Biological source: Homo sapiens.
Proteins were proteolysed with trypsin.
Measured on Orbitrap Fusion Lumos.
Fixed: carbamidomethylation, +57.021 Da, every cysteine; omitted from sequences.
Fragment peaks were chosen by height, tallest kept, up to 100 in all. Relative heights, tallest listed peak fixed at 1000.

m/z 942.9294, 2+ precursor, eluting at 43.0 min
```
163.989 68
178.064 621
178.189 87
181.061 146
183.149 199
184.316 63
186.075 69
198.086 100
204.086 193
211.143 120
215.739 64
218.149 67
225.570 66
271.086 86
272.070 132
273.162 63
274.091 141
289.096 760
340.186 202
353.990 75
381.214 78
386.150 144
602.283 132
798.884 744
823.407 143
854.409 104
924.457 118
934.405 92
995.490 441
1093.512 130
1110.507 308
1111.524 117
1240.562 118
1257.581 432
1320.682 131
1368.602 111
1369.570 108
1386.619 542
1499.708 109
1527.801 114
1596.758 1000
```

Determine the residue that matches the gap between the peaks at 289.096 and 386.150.
Measured gap 97.054 versus residue mass 97.053: a match to proline (P).

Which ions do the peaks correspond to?
218.149 y2 +AK
381.214 y3 +Y
823.407 y7
924.457 y8 +T
995.490 y9 +A
1110.507 y10 +D
1257.581 y11 +F
1386.619 y12 +E
1499.708 y13 +I
1596.758 y14 +P
798.884 y14++
289.096 b2 +CQ
386.150 b3 +P
1240.562 y11-NH3
1368.602 y12-H2O
854.409 y15-NH3++
271.086 b2-H2O
272.070 b2-NH3
934.405 prec-NH3++
183.149 int. PI-CO
211.143 int. PI
340.186 int. PIE
602.283 int. PIEFD

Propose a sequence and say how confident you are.
CQPIEFDATGNRDYAK
Certainty: 99%

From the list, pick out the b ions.
b2 and b3.

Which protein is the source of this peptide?
Integrin alpha-V (ITGAV, P06756), residues 97 to 112.

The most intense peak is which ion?
Identity of m/z 1596.758: y14 - the last 14 residues (PIEFDATGNRDYAK), charge 1+.

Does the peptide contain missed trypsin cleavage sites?
Cleavage was missed after R12, for a total of 1.